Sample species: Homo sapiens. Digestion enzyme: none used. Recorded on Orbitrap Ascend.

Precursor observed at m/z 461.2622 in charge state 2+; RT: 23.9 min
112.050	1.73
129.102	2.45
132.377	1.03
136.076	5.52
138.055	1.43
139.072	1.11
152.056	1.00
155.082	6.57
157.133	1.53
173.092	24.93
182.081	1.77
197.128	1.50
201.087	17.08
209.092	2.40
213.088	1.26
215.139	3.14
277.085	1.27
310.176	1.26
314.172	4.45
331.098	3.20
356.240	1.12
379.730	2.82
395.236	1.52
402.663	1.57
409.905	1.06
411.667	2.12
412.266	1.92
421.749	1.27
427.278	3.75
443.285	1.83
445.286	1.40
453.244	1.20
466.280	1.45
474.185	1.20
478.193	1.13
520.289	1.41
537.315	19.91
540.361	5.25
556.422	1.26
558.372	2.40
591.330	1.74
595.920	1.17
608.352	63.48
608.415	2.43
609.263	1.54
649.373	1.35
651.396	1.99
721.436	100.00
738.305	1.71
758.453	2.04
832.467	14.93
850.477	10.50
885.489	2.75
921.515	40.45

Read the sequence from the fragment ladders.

With m/z 461.2622 and charge 2+, the precursor has a neutral mass of 920.510 Da.

y-ion series, C-terminus onward, starting at 19.018 (water plus a proton):
y1 182.081: +163.063 = Y
y2 310.176: +128.095 = K
y3 466.280: +156.104 = R
y4 537.315: +71.035 = A
y5 608.352: +71.037 = A
y6 721.436: +113.084 = L/I
y7 850.477: +129.041 = E
The last y ion falls 71.04 short of MH+, which corresponds to A

b ladder as read from the N-terminus, with a proton (1.007) as the base:
b2 201.087: +200.080 = possibly A + E, or C + P (order not shown)
b3 314.172: +113.085 = L/I

Peptide matched to the spectrum: AELAARKY, computed mass 920.508 Da. Caveat: nothing in these steps tells L from I.

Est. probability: 99%
Interpreted peaks:
  136.08 imm. Y
  173.09 a2
  182.08 y1
  201.09 b2
  310.18 y2
  314.17 b3
  356.24 internal ARK
  412.27 internal LAAR
  427.28 internal AARK
  466.28 y3
  520.29 y4-NH3
  537.32 y4
  591.33 y5-NH3
  608.35 y5
  721.44 y6
  832.47 y7-H2O
  850.48 y7
  921.52 parent